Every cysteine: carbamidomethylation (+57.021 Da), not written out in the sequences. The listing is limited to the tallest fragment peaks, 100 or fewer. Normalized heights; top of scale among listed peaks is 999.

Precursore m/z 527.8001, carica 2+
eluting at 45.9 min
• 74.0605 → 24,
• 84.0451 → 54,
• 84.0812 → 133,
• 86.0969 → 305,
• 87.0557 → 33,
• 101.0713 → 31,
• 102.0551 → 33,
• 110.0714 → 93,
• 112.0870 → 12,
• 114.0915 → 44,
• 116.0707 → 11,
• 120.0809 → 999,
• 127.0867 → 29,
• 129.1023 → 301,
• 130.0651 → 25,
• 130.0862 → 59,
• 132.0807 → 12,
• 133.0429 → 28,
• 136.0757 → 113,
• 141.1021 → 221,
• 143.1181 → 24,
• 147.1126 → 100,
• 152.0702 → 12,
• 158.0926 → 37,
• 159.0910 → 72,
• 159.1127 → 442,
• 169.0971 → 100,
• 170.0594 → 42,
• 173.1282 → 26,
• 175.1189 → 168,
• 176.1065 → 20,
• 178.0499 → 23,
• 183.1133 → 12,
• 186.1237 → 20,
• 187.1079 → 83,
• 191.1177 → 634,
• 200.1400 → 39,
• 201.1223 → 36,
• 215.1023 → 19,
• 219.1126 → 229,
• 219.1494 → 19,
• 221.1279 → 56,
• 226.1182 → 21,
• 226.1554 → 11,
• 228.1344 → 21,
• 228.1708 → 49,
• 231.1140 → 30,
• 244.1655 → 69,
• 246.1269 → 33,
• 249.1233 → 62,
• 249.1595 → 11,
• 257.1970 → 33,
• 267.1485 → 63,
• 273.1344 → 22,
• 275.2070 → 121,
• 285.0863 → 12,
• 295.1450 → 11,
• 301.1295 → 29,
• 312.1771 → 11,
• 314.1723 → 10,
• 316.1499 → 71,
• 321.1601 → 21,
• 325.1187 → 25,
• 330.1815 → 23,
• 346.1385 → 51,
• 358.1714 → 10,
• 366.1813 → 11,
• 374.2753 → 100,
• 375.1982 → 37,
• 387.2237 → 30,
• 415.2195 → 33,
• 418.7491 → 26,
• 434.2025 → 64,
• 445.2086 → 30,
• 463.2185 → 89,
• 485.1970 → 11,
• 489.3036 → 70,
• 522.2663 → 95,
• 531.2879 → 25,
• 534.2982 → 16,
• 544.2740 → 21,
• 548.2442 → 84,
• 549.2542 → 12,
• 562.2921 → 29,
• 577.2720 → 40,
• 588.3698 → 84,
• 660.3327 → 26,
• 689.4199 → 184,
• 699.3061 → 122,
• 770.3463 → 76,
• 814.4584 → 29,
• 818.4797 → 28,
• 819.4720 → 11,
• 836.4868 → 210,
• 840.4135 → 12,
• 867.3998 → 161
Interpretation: AFFTVDVKK
Probability correct: 99%
Calculated mass: 1053.5859 Da; Mass error: -0.2 ppm; Intensity explained: 48%; Backbone bonds with an ion: 7 of 8; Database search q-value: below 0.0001; Neutral mass: 1053.586 Da; Residues the ladder does not order: A1-F2
Fragment ions:
| m/z | ion |
|---|---|
| 74.0605 | imm. T |
| 84.0812 | imm. K-NH3 |
| 120.0809 | imm. F |
| 129.1023 | y1-H2O |
| 130.0862 | y1-NH3 |
| 147.1126 | y1 |
| 191.1177 | a2 |
| 219.1126 | b2 |
| 257.1970 | y2-H2O |
| 275.2070 | y2 |
| 314.1723 | internal VDV |
| 316.1499 | internal TVD |
| 366.1813 | b3 |
| 374.2753 | y3 |
| 415.2195 | internal TVDV |
| 418.7491 | y7++ |
| 463.2185 | internal FTVD |
| 489.3036 | y4 |
| 588.3698 | y5 |
| 689.4199 | y6 |
| 818.4797 | y7-H2O |
| 836.4868 | y7 |

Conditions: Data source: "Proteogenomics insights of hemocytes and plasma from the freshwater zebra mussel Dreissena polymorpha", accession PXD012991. The specimen is from Dreissena polymorpha. Proteins run briefly into SDS-PAGE, excised as a single band, trypsin digested; peptides analysed by LC-MS/MS on a Q Exactive HF. The digestion used trypsin.